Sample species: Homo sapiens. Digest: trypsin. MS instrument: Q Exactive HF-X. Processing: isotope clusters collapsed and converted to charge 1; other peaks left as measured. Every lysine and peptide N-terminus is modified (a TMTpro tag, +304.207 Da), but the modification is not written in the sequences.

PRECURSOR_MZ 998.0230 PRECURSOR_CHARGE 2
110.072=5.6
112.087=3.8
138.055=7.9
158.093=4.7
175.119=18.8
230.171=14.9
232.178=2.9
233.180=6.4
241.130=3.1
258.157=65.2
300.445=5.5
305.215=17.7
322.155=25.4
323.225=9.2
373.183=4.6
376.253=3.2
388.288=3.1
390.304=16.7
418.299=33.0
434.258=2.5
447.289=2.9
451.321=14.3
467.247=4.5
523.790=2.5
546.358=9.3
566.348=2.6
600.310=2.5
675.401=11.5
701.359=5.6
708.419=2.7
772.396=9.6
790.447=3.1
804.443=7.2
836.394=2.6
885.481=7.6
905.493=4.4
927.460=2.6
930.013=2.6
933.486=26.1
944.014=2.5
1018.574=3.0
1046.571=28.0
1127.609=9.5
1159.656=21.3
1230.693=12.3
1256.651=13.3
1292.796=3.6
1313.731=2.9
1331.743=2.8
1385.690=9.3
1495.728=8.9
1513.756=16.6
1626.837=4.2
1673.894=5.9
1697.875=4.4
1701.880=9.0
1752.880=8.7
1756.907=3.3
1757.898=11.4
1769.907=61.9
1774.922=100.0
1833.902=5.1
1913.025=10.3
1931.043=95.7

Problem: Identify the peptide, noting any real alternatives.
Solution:
1) LQEEELLATQVDM[Oxidation]R - 0.99

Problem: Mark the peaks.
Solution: imm. R-17 (112.087) | y1-17 (158.093) | y1 (175.119) | y2-64 (258.157) | cleaved tag (305.215) | y2 (322.155) | y3-64 (373.183) | a1 (390.304) | b1 (418.299) | b2 (546.358) | y5-64 (600.310) | b3 (675.401) | y6-64 (701.359) | y7-64 (772.396) | b4 (804.443) | y7 (836.394) | y8-64 (885.481) | a5 (905.493) | b5 (933.486) | a6 (1018.574) | b6 (1046.571) | y10-64 (1127.609) | b7 (1159.656) | b8 (1230.693) | y11-64 (1256.651) | b9-18 (1313.731) | b9 (1331.743) | y12-64 (1385.690) | y13-64 (1513.756) | b12 (1673.894)

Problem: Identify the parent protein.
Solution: Coiled-coil domain-containing protein 50 (CCDC50, Q8IVM0), residues 182 to 195.

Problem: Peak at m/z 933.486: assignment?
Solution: Assignment for m/z 933.486: b5, i.e. the first 5 residues (LQEEE), charge 1+.

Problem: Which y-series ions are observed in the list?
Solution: y1, y2 and y7.